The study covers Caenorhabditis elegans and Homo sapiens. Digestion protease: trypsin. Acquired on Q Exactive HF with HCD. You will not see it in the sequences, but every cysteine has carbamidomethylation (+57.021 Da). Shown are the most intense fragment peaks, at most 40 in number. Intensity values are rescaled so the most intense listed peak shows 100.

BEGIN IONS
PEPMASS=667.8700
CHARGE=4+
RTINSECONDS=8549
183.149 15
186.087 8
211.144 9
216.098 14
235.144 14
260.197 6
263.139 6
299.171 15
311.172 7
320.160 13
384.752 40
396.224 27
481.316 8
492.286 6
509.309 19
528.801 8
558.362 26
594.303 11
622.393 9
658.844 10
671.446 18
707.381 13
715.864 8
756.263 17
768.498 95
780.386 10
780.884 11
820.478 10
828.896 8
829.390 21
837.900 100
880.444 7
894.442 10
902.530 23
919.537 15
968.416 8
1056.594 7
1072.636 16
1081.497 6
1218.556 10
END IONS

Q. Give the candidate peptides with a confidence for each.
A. NTIQHILVHMENEDILPLGQILK
P(correct): 0.99
Other contenders: none close

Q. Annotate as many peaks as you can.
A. 837.900 b14++, 768.498 y7, 384.752 y7++, 396.224 int PLGQ, 558.362 y5, 829.390 b14-NH3++, 509.309 int PLGQI, 671.446 y6, 919.537 b8, 299.171 int LGQ, 183.149 int LP-CO, 216.098 b2, 707.381 b6, 594.303 b5, 780.884 b13++ isotope, 658.844 b11++, 780.386 b13++, 894.442 b15++, 211.144 int LP, 622.393 int PLGQIL, 528.801 b9++, 186.087 int GQ, 715.864 b12++, 828.896 b14-H2O++, 311.172 b3-H2O, 1056.594 b9, 260.197 y2

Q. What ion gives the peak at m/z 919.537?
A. m/z 919.537 represents b8, namely the first 8 residues (NTIQHILV), charge 1+.